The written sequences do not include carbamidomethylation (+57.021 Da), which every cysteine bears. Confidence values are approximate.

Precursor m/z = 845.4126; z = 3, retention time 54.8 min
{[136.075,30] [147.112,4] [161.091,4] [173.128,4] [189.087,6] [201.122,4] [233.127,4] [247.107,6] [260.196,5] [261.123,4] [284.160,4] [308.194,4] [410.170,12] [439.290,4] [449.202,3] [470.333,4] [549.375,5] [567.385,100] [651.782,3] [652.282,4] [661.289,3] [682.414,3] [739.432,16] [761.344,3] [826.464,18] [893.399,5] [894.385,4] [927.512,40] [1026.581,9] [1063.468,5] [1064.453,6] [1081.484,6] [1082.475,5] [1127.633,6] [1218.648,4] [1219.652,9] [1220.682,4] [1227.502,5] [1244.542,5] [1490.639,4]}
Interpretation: TSPYSSNGTSVYYTVTSGDPPLLK
Probability: 99%
Runners-up: none close
Mods: none | Elemental formula: C113H172N26O40 | Theoretical neutral mass: 2533.2224 Da | Mass error: -2.5 ppm | Share of listed intensity explained: 79% | Cleavages seen: 14 of 23 | Source protein: Protein phosphatase 1 regulatory inhibitor subunit 16B (PPP1R16B, Q96T49) | Protein positions: 525-548 | Precursor neutral mass: 2533.216 Da
Fragment annotation:
{[136.075,30](immonium Y) [147.112,4](y1) [161.091,4](a2) [173.128,4](internal TV-CO) [189.087,6](b2) [201.122,4](internal TV) [233.127,4](internal PY-CO) [247.107,6](unknown) [260.196,5](y2) [261.123,4](internal PY) [284.160,4](unknown) [308.194,4](internal PPL) [410.170,12](unknown) [439.290,4](unknown) [449.202,3](b4) [470.333,4](y4) [549.375,5](unknown) [567.385,100](y5) [651.782,3](unknown) [652.282,4](unknown) [661.289,3](unknown) [682.414,3](y6) [739.432,16](y7) [761.344,3](unknown) [826.464,18](y8) [893.399,5](unknown) [894.385,4](unknown) [927.512,40](y9) [1026.581,9](y10) [1063.468,5](b11-H2O) [1064.453,6](b11-NH3) [1081.484,6](b11) [1082.475,5](unknown) [1127.633,6](y11) [1218.648,4](unknown) [1219.652,9](unknown) [1220.682,4](unknown) [1227.502,5](unknown) [1244.542,5](b12) [1490.639,4](b14-H2O)}

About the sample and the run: Organism(s): Homo sapiens. Digested with trypsin. Fragmentation | HCD.